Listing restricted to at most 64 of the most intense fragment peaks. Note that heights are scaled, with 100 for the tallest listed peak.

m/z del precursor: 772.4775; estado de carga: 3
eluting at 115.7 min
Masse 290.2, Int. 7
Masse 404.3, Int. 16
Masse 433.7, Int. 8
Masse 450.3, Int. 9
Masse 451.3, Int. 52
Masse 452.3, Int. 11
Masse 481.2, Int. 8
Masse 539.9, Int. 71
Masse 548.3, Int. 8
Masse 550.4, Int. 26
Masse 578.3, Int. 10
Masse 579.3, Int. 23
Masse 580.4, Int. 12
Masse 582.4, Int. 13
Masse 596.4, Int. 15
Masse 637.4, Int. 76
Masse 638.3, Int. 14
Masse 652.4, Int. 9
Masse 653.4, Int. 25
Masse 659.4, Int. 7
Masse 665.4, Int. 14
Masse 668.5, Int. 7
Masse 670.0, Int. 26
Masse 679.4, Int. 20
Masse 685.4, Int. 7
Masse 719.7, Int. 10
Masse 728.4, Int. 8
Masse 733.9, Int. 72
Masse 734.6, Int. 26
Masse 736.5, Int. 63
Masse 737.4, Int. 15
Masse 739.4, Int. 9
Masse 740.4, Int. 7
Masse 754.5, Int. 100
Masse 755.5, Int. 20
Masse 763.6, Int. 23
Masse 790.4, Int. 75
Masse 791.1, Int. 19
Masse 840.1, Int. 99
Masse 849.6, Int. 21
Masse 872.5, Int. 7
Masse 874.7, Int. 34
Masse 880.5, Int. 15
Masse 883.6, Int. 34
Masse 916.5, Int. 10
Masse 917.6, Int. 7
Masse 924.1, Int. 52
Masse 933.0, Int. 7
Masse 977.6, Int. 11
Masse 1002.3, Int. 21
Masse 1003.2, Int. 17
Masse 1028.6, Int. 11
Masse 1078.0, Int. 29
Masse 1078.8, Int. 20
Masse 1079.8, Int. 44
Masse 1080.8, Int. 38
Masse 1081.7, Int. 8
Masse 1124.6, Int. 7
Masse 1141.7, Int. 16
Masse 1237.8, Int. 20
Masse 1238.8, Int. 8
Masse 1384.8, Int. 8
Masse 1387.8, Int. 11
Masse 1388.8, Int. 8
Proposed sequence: (tmtpro)-EK(tmtpro)PDIFQLVSVK(tmtpro) (confidence 0.99)
PTMs: a TMTpro tag on the N-terminus, a TMTpro tag on K2 and a TMTpro tag on K12
Formula: C89[13C]21H182N18[15N]6O28
Calculated monoisotopic mass: 2314.4082 Da
Precursor mass error: +1.1 ppm
Explained intensity: 54%
Backbone bonds with an ion: 9 of 11
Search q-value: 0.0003
Labelled peaks: 433.7 = b2^2+ | 451.3 = y1 | 452.3 = y1 iso1 | 539.9 = b4^2+ | 550.4 = y2 | 596.4 = b5^2+ | 637.4 = y3 | 638.3 = y3 iso1 | 670.0 = b6^2+ | 733.9 = b7^2+ | 736.5 = y4 | 737.4 = y4 iso1 | 790.4 = b8^2+ | 840.1 = b9^2+ | 849.6 = y5 | 874.7 = b10-H2O^2+ | 883.6 = b10^2+ | 924.1 = b11-H2O^2+ | 977.6 = y6 | 1124.6 = y7 | 1237.8 = y8 | 1238.8 = y8 iso1

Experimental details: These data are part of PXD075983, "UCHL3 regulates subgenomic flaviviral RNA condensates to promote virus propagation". Sample: Homo sapiens. Experimental condition: strain: HEK293; material: streptavidin pulldown of cell lysate; extract: biotinylated proteins (BASU proximity labelling, streptavidin enrichment); mixed conditions: ZIKV sfRNA-BoxB or control RNA motif, Zika virus or mock infection. Enzyme used for proteolysis: trypsin. Run on Q Exactive HF, fragmented with CID. Fragment masses are of low resolution, good to about 0.5 m/z.